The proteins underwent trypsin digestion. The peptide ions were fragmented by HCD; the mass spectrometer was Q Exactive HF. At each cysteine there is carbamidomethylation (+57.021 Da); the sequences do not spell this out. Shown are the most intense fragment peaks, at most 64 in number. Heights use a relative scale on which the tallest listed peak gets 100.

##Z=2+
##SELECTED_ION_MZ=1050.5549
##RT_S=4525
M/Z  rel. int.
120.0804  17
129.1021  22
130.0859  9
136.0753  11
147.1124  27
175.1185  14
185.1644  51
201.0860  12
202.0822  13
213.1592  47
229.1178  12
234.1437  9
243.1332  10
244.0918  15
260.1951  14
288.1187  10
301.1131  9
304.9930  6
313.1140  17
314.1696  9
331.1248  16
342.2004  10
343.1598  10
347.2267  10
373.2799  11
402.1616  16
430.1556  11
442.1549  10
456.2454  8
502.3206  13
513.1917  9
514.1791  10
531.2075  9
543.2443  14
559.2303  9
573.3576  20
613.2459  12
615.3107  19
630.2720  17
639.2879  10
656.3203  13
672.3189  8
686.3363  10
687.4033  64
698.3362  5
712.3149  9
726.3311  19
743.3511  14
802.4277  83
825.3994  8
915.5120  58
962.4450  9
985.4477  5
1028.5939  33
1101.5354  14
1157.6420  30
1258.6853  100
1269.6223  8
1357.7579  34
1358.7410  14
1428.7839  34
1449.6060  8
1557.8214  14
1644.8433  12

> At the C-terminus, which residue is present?
Lysine (K)

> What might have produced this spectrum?
IVENSEAVTEILN(deam)NAELLK
Posterior probability: 95%

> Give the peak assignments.
m/z 129.1021: y1-H2O
m/z 130.0859: y1-NH3
m/z 147.1124: y1
m/z 185.1644: a2
m/z 201.0860: internal EA
m/z 202.0822: internal NS
m/z 213.1592: b2
m/z 229.1178: internal VE
m/z 243.1332: internal EI
m/z 244.0918: internal EN
m/z 260.1951: y2
m/z 288.1187: internal SEA
m/z 301.1131: internal N(deam)NA
m/z 313.1140: internal ENS-H2O
m/z 314.1696: internal AEL
m/z 331.1248: internal ENS
m/z 342.2004: b3
m/z 343.1598: internal VEN
m/z 373.2799: y3
m/z 402.1616: internal NSEA
m/z 430.1556: internal N(deam)NAE
m/z 456.2454: b4
m/z 502.3206: y4
m/z 573.3576: y5
m/z 672.3189: b6
m/z 687.4033: y6
m/z 726.3311: b7-NH3
m/z 743.3511: b7
m/z 802.4277: y7
m/z 825.3994: b8-NH3
m/z 915.5120: y8
m/z 1028.5939: y9
m/z 1157.6420: y10
m/z 1258.6853: y11
m/z 1357.7579: y12
m/z 1428.7839: y13
m/z 1557.8214: y14
m/z 1644.8433: y15

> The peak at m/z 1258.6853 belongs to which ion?
m/z 1258.6853 is assigned as y11, that is, the last 11 residues (TEILNNAELLK), charge 1+.

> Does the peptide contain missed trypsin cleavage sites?
None were missed.